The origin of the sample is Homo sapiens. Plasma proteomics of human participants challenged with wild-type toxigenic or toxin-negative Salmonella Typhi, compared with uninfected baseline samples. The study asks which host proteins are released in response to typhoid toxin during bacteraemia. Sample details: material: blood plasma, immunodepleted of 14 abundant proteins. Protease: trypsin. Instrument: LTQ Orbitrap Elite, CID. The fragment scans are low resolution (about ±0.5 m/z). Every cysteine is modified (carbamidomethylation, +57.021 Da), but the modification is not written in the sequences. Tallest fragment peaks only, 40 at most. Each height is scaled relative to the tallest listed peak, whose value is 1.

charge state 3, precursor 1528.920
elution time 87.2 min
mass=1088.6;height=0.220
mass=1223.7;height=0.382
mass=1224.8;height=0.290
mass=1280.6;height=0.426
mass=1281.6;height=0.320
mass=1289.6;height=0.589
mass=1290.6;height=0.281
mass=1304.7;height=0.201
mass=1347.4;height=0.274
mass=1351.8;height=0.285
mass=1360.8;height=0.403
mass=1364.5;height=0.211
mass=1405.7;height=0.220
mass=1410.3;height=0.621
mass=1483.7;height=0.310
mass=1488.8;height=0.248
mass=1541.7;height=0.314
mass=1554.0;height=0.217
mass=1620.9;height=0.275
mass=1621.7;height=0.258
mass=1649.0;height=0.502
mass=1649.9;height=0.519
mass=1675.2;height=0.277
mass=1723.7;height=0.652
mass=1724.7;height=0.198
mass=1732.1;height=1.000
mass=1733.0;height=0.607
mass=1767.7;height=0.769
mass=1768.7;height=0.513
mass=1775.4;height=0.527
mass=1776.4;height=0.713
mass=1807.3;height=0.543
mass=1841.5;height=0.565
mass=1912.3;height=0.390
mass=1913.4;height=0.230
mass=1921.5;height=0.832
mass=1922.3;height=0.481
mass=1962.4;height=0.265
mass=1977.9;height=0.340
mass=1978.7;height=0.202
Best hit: Q(-17.03)SGSECICMSPEEDCSHHSEDLCVFDTDSNDYFTSPACK - 30% or none of these - 70%
Peaks accounted for: 1088.6 [y9] | 1223.7 [b21²⁺] | 1289.6 [y11] | 1290.6 [y11 M+1] | 1304.7 [y22²⁺] | 1364.5 [y23-NH3²⁺ or y23-H2O²⁺] | 1554.0 [y26²⁺] | 1620.9 [y14] | 1621.7 [y14 M+1] | 1649.0 [b28²⁺] | 1732.1 [y29²⁺] | 1767.7 [y15] | 1768.7 [y15 M+1] | 1775.4 [y30²⁺]